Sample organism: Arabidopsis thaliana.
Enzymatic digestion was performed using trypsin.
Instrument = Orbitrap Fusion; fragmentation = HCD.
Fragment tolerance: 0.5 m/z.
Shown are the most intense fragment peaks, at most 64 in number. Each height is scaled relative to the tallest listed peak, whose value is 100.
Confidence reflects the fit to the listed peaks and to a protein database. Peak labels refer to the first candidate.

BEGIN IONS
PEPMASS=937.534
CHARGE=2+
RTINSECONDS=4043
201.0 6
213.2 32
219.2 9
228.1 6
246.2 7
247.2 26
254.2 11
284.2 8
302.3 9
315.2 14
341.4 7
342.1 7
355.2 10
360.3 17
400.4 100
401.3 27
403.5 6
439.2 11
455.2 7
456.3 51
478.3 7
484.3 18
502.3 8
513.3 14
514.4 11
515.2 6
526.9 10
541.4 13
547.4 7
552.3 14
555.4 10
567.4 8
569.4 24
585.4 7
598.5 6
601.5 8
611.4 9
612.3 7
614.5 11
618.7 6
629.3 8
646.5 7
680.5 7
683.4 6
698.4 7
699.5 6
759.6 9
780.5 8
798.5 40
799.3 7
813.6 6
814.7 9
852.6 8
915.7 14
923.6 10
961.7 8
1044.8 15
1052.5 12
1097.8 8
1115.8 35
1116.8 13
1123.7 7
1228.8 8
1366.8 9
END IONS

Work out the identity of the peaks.
y2 +VK = 246.2; y4 +PG = 400.4; y5 +I = 513.3; y6 +T = 614.5; y8 +SL = 814.7; y9 +T = 915.7; y10 +E = 1044.8; y11 +A = 1115.8; y12 +I = 1228.8; b2 +VI = 213.2; b3 +F = 360.3; b6 +ATN = 646.5; b7 +I = 759.6; y2-H2O = 228.1; y11-H2O = 1097.8; b6-NH3 = 629.3; b8-NH3 = 813.6; a4 = 403.5; y4 M+1 = 401.3; y11 M+1 = 1116.8

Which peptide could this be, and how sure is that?
VIFATNIAETSLTIPGVK
Match confidence: confident

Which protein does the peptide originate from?
ATP-dependent RNA helicase DEAH11, chloroplastic (At4g01020, P0CE10), residues 573 to 590; number of other genes with the same peptide: 7.

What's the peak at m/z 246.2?
Peak m/z 246.2 -> y2: the last 2 residues (VK), charge 1+.

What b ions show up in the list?
b2, b3, b6 and b7.